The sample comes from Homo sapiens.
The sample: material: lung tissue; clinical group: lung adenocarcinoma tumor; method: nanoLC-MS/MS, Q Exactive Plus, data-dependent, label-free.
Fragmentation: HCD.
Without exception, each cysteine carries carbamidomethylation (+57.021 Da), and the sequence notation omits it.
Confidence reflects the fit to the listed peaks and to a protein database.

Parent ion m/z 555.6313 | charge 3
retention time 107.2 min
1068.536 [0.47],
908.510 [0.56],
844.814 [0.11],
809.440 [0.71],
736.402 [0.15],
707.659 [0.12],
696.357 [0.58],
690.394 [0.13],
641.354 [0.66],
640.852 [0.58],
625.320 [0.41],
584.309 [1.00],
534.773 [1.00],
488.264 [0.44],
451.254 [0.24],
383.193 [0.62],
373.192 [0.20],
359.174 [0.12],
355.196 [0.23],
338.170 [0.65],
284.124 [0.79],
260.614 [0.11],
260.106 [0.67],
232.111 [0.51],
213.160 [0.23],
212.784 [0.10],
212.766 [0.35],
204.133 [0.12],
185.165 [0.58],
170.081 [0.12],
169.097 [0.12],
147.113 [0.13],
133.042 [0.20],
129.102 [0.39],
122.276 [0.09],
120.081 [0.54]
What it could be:
#1 LGN[Deamidated]VLVCVLAHHFGK - 0.85
Modifications: deamidation on N3
Precursor error: -8.9 ppm
Intensity explained: 72%
Bonds covered: 10 of 14
Protein: Hemoglobin subunit beta (HBB, P68871)
Residues: 107-121
Species: Homo sapiens
Residues whose order the peaks leave open: L1-V4, H12-F13
Interpreted peaks: 120.081 [immonium F] | 129.102 [y1-H2O] | 133.042 [immonium C(cam)] | 147.113 [y1] | 185.165 [internal VL-CO] | 204.133 [y2] | 213.160 [internal VL] | 232.111 [internal VC-CO] | 260.106 [internal VC] | 359.174 [internal VCV] | 373.192 [internal LVC] | 488.264 [y4] | 534.773 [y9(2+)] | 584.309 [y10(2+)] | 625.320 [y5] | 640.852 [y11(2+)] | 641.354 [y11(2+) M+1] | 696.357 [y6] | 809.440 [y7] | 908.510 [y8] | 1068.536 [y9]